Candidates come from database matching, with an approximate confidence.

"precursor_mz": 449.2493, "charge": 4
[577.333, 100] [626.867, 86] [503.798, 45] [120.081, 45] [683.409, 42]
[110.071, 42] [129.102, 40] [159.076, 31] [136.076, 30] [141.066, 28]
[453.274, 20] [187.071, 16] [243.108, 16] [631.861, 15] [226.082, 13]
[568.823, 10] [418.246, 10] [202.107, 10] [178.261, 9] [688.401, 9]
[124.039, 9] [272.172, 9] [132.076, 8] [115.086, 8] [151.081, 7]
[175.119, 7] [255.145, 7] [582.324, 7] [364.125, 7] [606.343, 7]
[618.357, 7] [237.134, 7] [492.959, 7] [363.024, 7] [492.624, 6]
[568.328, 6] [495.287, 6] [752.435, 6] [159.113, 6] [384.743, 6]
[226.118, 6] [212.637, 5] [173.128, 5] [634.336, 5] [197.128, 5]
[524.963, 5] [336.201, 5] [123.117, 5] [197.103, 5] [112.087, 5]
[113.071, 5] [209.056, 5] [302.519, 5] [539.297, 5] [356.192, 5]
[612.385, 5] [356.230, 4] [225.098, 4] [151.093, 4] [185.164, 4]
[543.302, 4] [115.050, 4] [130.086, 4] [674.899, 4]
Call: GENQIVFTHRINIPR
Assignment confidence: almost certain
Molecular formula: C79H128N26O22
Calculated mass: 1792.9696 Da
Bond coverage: 10 of 14
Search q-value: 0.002
Observed mass: 1792.968 Da
Stretches of unproven order: G1-E2, N3-Q4, I11-I13
Assignments: 577.333 is y(9) 2+, 626.867 is y(10) 2+, 503.798 is y(8) 2+, 120.081 is immonium F, 683.409 is y(11) 2+, 110.071 is immonium H, 159.076 is a(2), 453.274 is y(7) 2+, 187.071 is b(2), 243.108 is int. NQ, 568.823 is y(9)-NH3 2+, 418.246 is y(10) 3+, 272.172 is y(2), 175.119 is y(1), 255.145 is y(2)-NH3, 618.357 is y(10)-NH3 2+, 568.328 is y(9)-H2O 2+, 495.287 is y(8)-NH3 2+, 384.743 is y(6) 2+, 336.201 is y(8) 3+, 112.087 is immonium R-NH3, 302.519 is y(7) 3+, 356.192 is int. NQI, 612.385 is y(5), 674.899 is y(11)-NH3 2+

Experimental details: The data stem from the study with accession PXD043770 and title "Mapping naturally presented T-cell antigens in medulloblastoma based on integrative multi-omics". The sample was taken from Homo sapiens. Recorded for this sample: material: brain tumor tissue; clinical group: medulloblastoma; extract: HLA class II immunoprecipitation (Tü39 and L243). No enzymatic digestion preceded the measurement of these peptides. Fragment spectra were generated by HCD and measured on Orbitrap Fusion Lumos.